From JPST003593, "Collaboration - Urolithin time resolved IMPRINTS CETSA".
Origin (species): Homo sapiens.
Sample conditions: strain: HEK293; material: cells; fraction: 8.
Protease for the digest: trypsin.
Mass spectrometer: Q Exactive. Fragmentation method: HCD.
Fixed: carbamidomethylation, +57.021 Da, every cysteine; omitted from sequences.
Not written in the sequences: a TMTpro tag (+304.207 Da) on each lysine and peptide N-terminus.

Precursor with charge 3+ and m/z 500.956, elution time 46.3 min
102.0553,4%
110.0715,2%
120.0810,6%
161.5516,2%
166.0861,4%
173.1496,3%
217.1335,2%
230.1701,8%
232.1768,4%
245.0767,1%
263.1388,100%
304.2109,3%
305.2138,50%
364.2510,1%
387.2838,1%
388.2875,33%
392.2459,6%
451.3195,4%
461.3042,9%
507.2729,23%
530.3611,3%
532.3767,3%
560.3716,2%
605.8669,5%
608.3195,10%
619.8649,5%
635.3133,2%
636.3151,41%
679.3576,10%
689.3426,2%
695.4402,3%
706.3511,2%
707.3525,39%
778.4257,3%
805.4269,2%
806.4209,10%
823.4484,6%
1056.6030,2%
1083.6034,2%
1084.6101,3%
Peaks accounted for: E immonium (102.0553), F immonium (120.0810), y1 (166.0861), internal DE (245.0767), y2 (263.1388), tag ion (305.2138), a1 (364.2510), b1 (392.2459), b2 (507.2729), internal KP (530.3611), internal VK (532.3767), a3 (608.3195), b6 2+ (619.8649), b3 (636.3151), a4 (679.3576), b4-H2O (689.3426), y3 (695.4402), b4 (707.3525), a5 (778.4257), b5 (806.4209)
Possible peptides: {"SDEAVKPF": "almost certain"}
Formula: C56[13C]14H111N11[15N]4O20 | Explained intensity: 77% | Cleavages seen: 7 of 7 | Precursor neutral mass: 1499.846 Da | Residues the ladder does not order: none